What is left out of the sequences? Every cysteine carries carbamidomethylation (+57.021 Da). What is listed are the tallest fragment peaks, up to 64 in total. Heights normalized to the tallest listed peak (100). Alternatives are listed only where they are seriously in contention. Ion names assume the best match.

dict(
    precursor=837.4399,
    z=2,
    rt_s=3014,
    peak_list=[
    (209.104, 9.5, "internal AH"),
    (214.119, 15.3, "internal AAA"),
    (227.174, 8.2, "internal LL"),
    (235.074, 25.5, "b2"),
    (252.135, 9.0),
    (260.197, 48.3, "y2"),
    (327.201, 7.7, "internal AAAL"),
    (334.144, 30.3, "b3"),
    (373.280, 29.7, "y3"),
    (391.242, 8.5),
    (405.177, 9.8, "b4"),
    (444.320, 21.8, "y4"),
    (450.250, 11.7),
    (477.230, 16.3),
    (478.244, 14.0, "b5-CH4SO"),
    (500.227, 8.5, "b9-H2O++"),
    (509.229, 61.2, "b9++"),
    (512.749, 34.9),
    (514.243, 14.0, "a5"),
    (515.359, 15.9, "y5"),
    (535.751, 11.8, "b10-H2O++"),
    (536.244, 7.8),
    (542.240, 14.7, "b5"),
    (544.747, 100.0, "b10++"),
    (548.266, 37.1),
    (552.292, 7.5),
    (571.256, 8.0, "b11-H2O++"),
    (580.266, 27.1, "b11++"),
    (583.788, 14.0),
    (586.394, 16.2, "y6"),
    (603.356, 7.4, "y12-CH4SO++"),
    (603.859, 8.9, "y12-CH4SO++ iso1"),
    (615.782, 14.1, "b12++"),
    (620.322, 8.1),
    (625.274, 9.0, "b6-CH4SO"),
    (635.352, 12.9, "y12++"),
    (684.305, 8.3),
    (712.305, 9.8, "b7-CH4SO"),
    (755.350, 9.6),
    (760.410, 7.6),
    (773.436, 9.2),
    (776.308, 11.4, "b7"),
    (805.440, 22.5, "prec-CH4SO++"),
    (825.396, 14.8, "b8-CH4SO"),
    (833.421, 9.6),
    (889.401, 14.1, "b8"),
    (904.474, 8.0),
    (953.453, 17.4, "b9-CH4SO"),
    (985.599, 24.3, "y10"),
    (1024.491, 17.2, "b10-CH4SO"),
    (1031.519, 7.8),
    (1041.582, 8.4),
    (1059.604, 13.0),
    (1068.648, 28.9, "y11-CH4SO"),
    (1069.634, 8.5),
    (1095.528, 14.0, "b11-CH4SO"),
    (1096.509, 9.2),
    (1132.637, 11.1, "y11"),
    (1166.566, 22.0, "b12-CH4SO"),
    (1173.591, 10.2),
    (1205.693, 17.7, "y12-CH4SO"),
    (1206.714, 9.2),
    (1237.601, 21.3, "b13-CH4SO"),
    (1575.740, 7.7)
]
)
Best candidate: M(ox)SVAHM(ox)SLQAAAALLK
Estimated confidence: confident
PTMs: oxidation on M1 and oxidation on M6
Calculated mass: 1672.8640 Da
Matched intensity: 74%
Cleavages seen: 13 of 15
Source protein: Inactive rhomboid protein 2 (RHBDF2, Q6PJF5)
Taxon: Homo sapiens
Precursor neutral mass: 1672.865 Da
Order not shown by the fragments: M1-S2, L15-K16

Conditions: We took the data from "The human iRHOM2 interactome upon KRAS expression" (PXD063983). The origin of the sample is Homo sapiens. Recorded for this sample: material: cells (anti-HA immunoprecipitate); genotype: HA-iRhom2 wild type; treatment: KRAS G12V expression; medium: DMEM high glucose with 10% FBS; extract: anti-HA pull-down, on-bead tryptic digest. Digestion protease: trypsin. Acquisition details: instrument Q Exactive, fragmentation HCD.